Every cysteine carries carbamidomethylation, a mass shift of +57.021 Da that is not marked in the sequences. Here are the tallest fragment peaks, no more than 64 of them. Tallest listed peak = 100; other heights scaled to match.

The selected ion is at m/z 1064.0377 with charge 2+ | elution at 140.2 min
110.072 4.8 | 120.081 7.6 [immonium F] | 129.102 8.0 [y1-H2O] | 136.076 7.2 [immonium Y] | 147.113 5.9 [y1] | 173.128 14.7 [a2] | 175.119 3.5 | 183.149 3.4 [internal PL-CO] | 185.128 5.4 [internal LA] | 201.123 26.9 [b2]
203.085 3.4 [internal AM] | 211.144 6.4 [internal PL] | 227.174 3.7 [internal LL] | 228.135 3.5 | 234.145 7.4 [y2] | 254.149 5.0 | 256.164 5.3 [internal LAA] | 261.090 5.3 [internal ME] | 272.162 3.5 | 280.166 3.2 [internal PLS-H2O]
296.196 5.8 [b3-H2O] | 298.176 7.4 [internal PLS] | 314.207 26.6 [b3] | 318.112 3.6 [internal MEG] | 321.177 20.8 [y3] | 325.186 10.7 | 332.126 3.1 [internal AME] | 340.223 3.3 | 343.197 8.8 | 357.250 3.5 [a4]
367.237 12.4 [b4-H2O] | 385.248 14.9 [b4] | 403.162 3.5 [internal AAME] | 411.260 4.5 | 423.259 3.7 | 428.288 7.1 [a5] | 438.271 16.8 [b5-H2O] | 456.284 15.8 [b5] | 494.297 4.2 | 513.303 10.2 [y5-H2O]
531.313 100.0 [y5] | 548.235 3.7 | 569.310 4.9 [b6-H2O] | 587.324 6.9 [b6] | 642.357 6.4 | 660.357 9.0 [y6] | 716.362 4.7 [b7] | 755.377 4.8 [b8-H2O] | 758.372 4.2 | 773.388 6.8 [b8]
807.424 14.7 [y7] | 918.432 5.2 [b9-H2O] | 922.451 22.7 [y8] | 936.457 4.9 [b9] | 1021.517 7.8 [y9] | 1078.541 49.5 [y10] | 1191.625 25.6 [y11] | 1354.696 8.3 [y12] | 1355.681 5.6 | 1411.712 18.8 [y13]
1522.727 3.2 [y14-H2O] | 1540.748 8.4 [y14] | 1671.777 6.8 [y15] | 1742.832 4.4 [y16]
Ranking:
  SLLAAMEGYIGVDFEPLSSK (99%)
Monoisotopic mass: 2126.0606 Da
Mass error: +0.1 ppm
Intensity explained: 89%
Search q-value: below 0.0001
Neutral mass: 2126.061 Da
Order not fixed by the main ion series: S1-L2, P16-L17

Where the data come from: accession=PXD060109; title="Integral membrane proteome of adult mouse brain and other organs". Organism: Mus musculus. Sample details: genotype: wild type; material: forebrain; extract: integral membrane fraction (carbonate-extracted); time: adult. Peptides were produced with trypsin as the protease.